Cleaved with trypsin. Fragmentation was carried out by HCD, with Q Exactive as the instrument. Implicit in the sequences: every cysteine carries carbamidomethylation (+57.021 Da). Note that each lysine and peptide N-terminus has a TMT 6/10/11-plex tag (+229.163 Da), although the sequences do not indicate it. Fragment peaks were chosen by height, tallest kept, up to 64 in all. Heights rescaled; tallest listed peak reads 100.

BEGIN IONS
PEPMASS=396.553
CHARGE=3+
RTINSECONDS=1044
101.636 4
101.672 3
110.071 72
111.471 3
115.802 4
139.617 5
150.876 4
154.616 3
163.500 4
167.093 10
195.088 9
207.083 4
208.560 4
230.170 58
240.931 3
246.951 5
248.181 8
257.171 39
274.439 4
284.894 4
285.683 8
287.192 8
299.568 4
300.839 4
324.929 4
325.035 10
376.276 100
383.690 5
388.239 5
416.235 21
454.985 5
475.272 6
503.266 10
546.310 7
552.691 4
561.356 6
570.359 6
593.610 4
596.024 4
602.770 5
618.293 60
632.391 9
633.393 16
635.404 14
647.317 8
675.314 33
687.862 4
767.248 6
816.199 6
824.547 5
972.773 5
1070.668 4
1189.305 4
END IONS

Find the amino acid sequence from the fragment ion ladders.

The precursor sits at m/z 396.553 with charge 3+, so the neutral mass is 1186.637 Da.

b ladder, starting at 1.007 for a proton, read from the N-terminus:
b1 287.192: +286.185 = G with the terminal +229.16
b2 416.235: +129.043 = E
b3 503.266: +87.031 = S
b4 618.293: +115.027 = D
b5 675.314: +57.021 = G
From the last b ion up to MH+ less water: 494.32 = maybe H + K(+229.16); order not shown

Result: GESDG<494.32>, incomplete where a mass is shown.

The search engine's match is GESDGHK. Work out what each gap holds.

494.32: HK[+229.1629], 494.317 by calculation
The whole peptide comes to 1186.635 Da, against 1186.637 measured.

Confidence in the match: confident
Peak identities: 376.276 = y1 | 110.071 = H immonium | 618.293 = b4 | 230.170 = tag ion | 257.171 = y2++ | 675.314 = b5 | 416.235 = b2 | 503.266 = b3 | 167.093 = int GH-CO | 195.088 = int GH | 647.317 = a5 | 287.192 = b1 | 285.683 = y3++ | 570.359 = y3 | 475.272 = a3 | 388.239 = a2